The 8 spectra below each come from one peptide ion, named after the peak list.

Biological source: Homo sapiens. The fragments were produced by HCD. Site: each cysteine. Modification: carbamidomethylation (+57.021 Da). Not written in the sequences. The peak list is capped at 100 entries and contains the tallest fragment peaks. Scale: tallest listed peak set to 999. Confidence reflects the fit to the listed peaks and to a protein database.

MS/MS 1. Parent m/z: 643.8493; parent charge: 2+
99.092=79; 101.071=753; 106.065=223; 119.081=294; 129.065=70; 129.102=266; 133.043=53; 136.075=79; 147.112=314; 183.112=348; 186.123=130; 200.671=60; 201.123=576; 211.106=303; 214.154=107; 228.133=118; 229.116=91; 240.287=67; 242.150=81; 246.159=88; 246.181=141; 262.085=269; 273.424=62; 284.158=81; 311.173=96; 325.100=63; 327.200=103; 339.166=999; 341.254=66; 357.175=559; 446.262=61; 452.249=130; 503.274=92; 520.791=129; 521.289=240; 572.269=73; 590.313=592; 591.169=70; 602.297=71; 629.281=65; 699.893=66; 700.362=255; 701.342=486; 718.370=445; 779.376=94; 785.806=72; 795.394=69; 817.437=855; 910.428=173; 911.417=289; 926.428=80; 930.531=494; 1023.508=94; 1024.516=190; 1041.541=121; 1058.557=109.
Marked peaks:
m/z 147.112: y1
m/z 246.181: y2
m/z 446.262: y4
m/z 503.274: y5
m/z 590.313: y6
m/z 718.370: y7
m/z 817.437: y8
m/z 930.531: y9
m/z 229.116: b2
m/z 357.175: b3
m/z 129.102: y1-H2O
m/z 700.362: y7-H2O
m/z 701.342: y7-NH3
m/z 520.791: y10-H2O 2+
m/z 211.106: b2-H2O
m/z 339.166: b3-H2O
m/z 452.249: b4-H2O
m/z 1023.508: b10-H2O
m/z 201.123: a2
m/z 129.065: int GA
m/z 214.154: int QL-CO
m/z 228.133: int VQ
m/z 242.150: int QL
m/z 101.071: immonium Q
Sequences that fit:
1) Q[Deamidated]VQLVQSGAEVK	highly likely, 95%
Elemental formula: C55H95N15O20
Calculated monoisotopic mass: 1285.6878 Da
Mass error: -2.9 ppm

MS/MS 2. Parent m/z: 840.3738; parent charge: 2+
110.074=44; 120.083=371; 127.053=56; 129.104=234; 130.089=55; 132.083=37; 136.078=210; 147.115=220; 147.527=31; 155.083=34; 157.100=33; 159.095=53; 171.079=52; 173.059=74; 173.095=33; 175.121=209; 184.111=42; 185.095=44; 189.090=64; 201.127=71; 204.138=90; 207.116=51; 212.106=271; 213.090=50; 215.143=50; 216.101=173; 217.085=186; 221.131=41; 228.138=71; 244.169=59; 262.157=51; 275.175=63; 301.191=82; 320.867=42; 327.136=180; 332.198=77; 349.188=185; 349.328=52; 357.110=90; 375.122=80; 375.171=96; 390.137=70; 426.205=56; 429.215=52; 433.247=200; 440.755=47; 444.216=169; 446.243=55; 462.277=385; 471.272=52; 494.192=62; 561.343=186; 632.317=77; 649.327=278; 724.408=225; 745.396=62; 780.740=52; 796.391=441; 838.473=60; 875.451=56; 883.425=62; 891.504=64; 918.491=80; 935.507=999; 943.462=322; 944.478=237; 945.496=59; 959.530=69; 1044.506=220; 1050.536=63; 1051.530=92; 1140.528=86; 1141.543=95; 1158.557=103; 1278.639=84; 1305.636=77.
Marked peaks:
m/z 175.121: y1
m/z 262.157: y2
m/z 349.188: y3
m/z 462.277: y4
m/z 561.343: y5
m/z 724.408: y6
m/z 935.507: y8
m/z 1050.536: y9
m/z 1278.639: y11
m/z 173.059: b1
m/z 327.136: int DPN
m/z 375.171: int PNY
m/z 136.078: immonium Y
Sequences that fit:
1) [Carbamyl]-Q[Deamidated]GGDDLDPNYVLSSR	highly likely, 85%
2) [Carbamyl]-QGGDDLDPNYVLSSR isolated at M+1	less likely, 5%
Elemental formula: C69H106N20O29
Calculated monoisotopic mass: 1678.7435 Da
Mass error: -6.2 ppm

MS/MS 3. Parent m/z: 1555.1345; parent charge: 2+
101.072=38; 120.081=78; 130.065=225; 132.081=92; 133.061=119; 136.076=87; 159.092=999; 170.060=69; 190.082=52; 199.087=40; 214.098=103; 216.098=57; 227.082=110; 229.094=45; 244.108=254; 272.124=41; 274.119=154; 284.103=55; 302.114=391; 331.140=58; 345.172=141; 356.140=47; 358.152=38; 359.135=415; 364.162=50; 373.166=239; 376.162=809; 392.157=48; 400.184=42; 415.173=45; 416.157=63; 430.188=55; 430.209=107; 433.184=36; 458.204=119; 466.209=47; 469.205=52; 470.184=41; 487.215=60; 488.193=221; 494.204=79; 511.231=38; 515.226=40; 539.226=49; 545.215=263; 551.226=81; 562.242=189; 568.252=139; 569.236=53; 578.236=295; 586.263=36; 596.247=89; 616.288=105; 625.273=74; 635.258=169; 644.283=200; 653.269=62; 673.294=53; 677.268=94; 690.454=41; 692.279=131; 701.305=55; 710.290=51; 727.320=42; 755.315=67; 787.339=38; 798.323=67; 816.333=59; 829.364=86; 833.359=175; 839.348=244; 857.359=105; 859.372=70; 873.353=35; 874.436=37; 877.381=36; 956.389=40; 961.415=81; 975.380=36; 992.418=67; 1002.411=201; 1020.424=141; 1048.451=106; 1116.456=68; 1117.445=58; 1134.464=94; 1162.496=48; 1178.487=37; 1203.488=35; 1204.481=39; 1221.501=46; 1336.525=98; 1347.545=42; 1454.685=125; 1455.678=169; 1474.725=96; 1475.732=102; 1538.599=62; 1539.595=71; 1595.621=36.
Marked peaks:
m/z 133.061: y1
m/z 190.082: y2
m/z 562.242: y4
m/z 677.268: y5
m/z 833.359: y7
m/z 961.415: y8
m/z 1048.451: y9
m/z 1162.496: y10
m/z 376.162: b5
m/z 433.184: b6
m/z 596.247: b7
m/z 653.269: b8
m/z 710.290: b9
m/z 857.359: b10
m/z 1020.424: b11
m/z 1134.464: b12
m/z 1221.501: b13
m/z 1336.525: b14
m/z 359.135: y3-NH3
m/z 545.215: y4-NH3
m/z 816.333: y7-NH3
m/z 244.108: b3-H2O
m/z 358.152: b5-H2O
m/z 415.173: b6-H2O
m/z 578.236: b7-H2O
m/z 635.258: b8-H2O
m/z 692.279: b9-H2O
m/z 839.348: b10-H2O
m/z 1002.411: b11-H2O
m/z 1116.456: b12-H2O
m/z 1117.445: b12-NH3
m/z 1203.488: b13-H2O
m/z 1204.481: b13-NH3
m/z 1538.599: b16-H2O
m/z 1539.595: b16-NH3
m/z 1595.621: b17-H2O
m/z 568.252: a7
m/z 625.273: a8
m/z 829.364: a10
m/z 216.098: int SQ
m/z 229.094: int GGN
m/z 272.124: int GVD
m/z 274.119: int DW-CO
m/z 302.114: int DW
m/z 345.172: int WW-CO
m/z 373.166: int WW
m/z 392.157: int NYN
m/z 400.184: int QGVD
m/z 430.188: int WWG
m/z 458.204: int GVDW
m/z 488.193: int DWW
m/z 101.072: immonium Q
m/z 120.081: immonium F
m/z 136.076: immonium Y
m/z 159.092: immonium W
Sequences that fit:
1) GFGGGGYGGFYNSDGYGGNYNSQGVDWWGN	almost certain, 99%
Elemental formula: C140H173N37O46
Calculated monoisotopic mass: 3108.2335 Da
Mass error: +6.7 ppm

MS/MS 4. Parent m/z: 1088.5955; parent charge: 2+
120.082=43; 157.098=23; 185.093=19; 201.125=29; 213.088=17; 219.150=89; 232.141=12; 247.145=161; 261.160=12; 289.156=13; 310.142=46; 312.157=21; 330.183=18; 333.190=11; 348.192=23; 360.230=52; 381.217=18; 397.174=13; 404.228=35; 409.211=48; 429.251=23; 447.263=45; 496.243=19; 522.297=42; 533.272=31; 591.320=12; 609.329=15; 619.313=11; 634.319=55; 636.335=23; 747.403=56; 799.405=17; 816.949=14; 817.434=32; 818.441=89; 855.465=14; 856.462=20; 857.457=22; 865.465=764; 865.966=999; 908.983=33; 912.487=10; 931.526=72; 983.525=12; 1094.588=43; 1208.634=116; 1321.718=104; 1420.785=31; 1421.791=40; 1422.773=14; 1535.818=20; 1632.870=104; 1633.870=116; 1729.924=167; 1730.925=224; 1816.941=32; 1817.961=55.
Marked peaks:
m/z 232.141: y2
m/z 333.190: y3
m/z 404.228: y4
m/z 533.272: y5
m/z 634.319: y6
m/z 747.403: y7
m/z 818.441: y8
m/z 931.526: y9
m/z 1094.588: y10
m/z 1208.634: y11
m/z 1321.718: y12
m/z 1420.785: y13
m/z 1535.818: y14
m/z 1632.870: y15
m/z 1729.924: y16
m/z 865.465: y16 2+
m/z 1816.941: y17
m/z 908.983: y17 2+
m/z 247.145: b2
m/z 360.230: b3
m/z 447.263: b4
m/z 855.465: b8
m/z 856.462: y16-H2O 2+
m/z 429.251: b4-H2O
m/z 219.150: a2
m/z 157.098: int SP-CO
m/z 185.093: int SP
m/z 201.125: int LS
m/z 213.088: int PD
m/z 261.160: int FL
m/z 310.142: int PPD
m/z 312.157: int PDV
m/z 330.183: int FLS-H2O
m/z 348.192: int FLS
m/z 397.174: int SPPD
m/z 409.211: int PPDV
m/z 522.297: int PPDVI
m/z 636.335: int PPDVIN
m/z 120.082: immonium F
m/z 865.966: y16 2+ isotope
m/z 1421.791: y13 isotope
m/z 1633.870: y15 isotope
m/z 1730.925: y16 isotope
Sequences that fit:
1) VFLSPPDVINYLALTEATGR	almost certain, 99%
Elemental formula: C100H158N24O30
Calculated monoisotopic mass: 2175.1576 Da
Mass error: +8.7 ppm

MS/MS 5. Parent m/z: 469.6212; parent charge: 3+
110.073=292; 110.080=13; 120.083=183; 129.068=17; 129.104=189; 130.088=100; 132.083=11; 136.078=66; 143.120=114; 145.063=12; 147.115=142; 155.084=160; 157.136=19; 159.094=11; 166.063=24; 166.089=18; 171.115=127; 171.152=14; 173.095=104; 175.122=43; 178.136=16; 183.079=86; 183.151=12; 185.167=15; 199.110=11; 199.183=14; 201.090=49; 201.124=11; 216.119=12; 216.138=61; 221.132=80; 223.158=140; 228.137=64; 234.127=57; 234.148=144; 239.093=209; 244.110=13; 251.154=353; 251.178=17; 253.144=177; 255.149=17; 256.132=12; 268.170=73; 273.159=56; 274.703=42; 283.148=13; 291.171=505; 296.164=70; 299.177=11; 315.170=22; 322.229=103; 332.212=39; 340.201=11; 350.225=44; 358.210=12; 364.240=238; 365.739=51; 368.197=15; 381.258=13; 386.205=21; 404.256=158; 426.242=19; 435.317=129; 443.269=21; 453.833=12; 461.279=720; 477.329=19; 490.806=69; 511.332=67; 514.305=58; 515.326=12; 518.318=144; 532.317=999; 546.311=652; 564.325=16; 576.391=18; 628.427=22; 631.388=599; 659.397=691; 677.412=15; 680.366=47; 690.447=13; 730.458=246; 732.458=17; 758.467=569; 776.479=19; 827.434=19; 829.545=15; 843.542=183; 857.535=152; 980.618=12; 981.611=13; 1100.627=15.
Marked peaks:
m/z 147.115: y1
m/z 234.148: y2
m/z 291.171: y3
m/z 404.256: y4
m/z 461.279: y5
m/z 532.317: y6
m/z 631.388: y7
m/z 730.458: y8
m/z 843.542: y9
m/z 490.806: y10 2+
m/z 201.090: b2
m/z 564.325: b5
m/z 677.412: b6
m/z 776.479: b7
m/z 129.104: y1-H2O
m/z 130.088: y1-NH3
m/z 216.138: y2-H2O
m/z 273.159: y3-H2O
m/z 443.269: y5-H2O
m/z 514.305: y6-H2O
m/z 183.079: b2-H2O
m/z 296.164: b3-H2O
m/z 546.311: b5-H2O
m/z 659.397: b6-H2O
m/z 758.467: b7-H2O
m/z 857.535: b8-H2O
m/z 173.095: a2
m/z 129.068: int AG
m/z 143.120: int VA-CO
m/z 145.063: int GS
m/z 171.115: int VA
m/z 223.158: int LH-CO
m/z 228.137: int VAG
m/z 251.154: int LH
m/z 299.177: int AGLG
m/z 315.170: int GLGS
m/z 350.225: int HLV
m/z 364.240: int ILH
m/z 477.329: int ILHL
m/z 110.073: immonium H
Sequences that fit:
1) EAILHLVVAGLGSK	almost certain, 99%
Elemental formula: C64H111N17O18
Calculated monoisotopic mass: 1405.8293 Da
Mass error: +8.9 ppm

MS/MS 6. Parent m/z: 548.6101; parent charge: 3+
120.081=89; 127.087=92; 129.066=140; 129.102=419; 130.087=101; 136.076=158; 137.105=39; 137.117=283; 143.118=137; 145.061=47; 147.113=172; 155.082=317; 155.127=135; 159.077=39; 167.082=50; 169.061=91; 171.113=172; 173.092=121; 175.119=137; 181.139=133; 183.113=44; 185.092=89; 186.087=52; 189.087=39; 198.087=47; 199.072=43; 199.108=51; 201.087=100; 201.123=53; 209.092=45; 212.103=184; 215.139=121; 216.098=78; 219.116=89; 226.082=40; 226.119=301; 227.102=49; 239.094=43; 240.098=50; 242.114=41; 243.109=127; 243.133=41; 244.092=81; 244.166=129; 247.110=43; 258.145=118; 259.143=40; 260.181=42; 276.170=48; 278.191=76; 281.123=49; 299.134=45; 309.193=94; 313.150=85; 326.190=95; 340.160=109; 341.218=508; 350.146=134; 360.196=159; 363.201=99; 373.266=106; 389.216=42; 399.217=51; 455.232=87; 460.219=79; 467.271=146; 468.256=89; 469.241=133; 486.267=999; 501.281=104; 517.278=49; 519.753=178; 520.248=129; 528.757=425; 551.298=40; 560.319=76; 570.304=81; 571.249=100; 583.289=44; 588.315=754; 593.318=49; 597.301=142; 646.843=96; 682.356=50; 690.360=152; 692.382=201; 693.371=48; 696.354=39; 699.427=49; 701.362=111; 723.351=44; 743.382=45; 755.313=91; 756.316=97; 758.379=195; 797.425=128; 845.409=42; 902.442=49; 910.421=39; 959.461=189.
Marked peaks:
m/z 147.113: y1
m/z 389.216: y3
m/z 486.267: y4
m/z 701.362: y6
m/z 758.379: y7
m/z 845.409: y8
m/z 902.442: y9
m/z 959.461: y10
m/z 528.757: y11 2+
m/z 276.170: b2
m/z 363.201: b3
m/z 517.278: b5
m/z 259.143: b5 2+
m/z 588.315: b6
m/z 129.102: y1-H2O
m/z 130.087: y1-NH3
m/z 258.145: y2-NH3
m/z 468.256: y4-H2O
m/z 469.241: y4-NH3
m/z 597.301: y5-NH3
m/z 519.753: y11-H2O 2+
m/z 520.248: y11-NH3 2+
m/z 570.304: b6-H2O
m/z 560.319: a6
m/z 212.103: int PGG
m/z 226.119: int PGA
m/z 242.114: int SPG
m/z 299.134: int PGGS
m/z 313.150: int SQP
m/z 340.160: int QPN
m/z 120.081: immonium F
Sequences that fit:
1) KFSPGAPGGSGSQPNQK	almost certain, 99%
Elemental formula: C70H110N22O24
Calculated monoisotopic mass: 1642.8063 Da
Mass error: +1.3 ppm

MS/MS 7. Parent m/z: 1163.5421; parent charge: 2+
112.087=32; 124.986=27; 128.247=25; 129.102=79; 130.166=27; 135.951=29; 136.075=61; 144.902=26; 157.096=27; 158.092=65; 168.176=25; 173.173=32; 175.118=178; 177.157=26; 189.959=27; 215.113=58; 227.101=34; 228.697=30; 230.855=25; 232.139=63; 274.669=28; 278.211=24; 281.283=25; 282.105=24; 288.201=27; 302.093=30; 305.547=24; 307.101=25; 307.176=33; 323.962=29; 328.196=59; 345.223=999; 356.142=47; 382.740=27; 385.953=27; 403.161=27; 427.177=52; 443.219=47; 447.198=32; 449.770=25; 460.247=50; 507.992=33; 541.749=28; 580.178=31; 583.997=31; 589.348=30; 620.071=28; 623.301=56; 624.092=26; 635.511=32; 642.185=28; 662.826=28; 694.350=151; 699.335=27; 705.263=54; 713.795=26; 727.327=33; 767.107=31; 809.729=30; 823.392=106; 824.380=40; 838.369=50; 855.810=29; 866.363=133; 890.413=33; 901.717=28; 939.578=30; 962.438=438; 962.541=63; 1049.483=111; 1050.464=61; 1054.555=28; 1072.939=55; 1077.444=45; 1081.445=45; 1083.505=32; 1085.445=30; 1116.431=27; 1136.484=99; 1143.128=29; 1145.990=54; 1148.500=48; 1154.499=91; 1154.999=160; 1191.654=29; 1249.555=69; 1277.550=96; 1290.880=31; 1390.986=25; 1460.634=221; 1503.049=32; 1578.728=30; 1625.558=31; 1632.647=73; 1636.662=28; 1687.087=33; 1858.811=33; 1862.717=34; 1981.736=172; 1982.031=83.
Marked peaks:
m/z 175.118: y1
m/z 232.139: y2
m/z 345.223: y3
m/z 460.247: y4
m/z 694.350: y6
m/z 823.392: y7
m/z 1049.483: y9
m/z 157.096: b2
m/z 403.161: b4
m/z 158.092: y1-NH3
m/z 215.113: y2-NH3
m/z 328.196: y3-NH3
m/z 443.219: y4-NH3
m/z 129.102: a2
m/z 356.142: int PEE
m/z 427.177: int PEEA
m/z 112.087: immonium R-NH3
m/z 136.075: immonium Y
Sequences that fit:
1) GVMDSGYRPNLSPEEAYDLGR	highly likely, 90%
Elemental formula: C99H152N28O35S
Calculated monoisotopic mass: 2325.0696 Da
Mass error: +0.0 ppm

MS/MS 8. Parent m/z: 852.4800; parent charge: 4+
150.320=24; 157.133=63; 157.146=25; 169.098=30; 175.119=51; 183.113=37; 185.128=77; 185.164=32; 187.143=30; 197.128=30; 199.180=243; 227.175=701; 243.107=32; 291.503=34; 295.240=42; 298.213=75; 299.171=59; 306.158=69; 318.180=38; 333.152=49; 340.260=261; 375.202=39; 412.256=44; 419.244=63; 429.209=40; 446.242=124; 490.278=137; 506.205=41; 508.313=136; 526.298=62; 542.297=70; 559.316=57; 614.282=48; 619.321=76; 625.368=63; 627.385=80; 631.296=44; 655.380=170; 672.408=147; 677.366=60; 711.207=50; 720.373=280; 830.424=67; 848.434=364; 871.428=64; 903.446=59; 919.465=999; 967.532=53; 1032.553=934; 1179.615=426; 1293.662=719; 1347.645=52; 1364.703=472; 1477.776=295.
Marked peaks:
m/z 175.119: y1
m/z 306.158: y2
m/z 419.244: y3
m/z 490.278: y4
m/z 619.321: y5
m/z 720.373: y6
m/z 848.434: y7
m/z 919.465: y8
m/z 1032.553: y9
m/z 1179.615: y10
m/z 1293.662: y11
m/z 1364.703: y12
m/z 1477.776: y13
m/z 830.424: b7-NH3
m/z 157.133: int LA-CO
m/z 185.128: int LA
m/z 199.180: int IL-CO
m/z 227.175: int IL
m/z 298.213: int LLA
m/z 299.171: int LAN
m/z 340.260: int ILL
m/z 375.202: int NFL
m/z 412.256: int LLAN
m/z 446.242: int LANF
Sequences that fit:
1) [Carbamyl]-VQTQHPIRKGLHHKILLANFLAQTEALMR	highly likely, 90%
Elemental formula: C152H252N48O39S
Calculated monoisotopic mass: 3405.8932 Da
Mass error: -0.7 ppm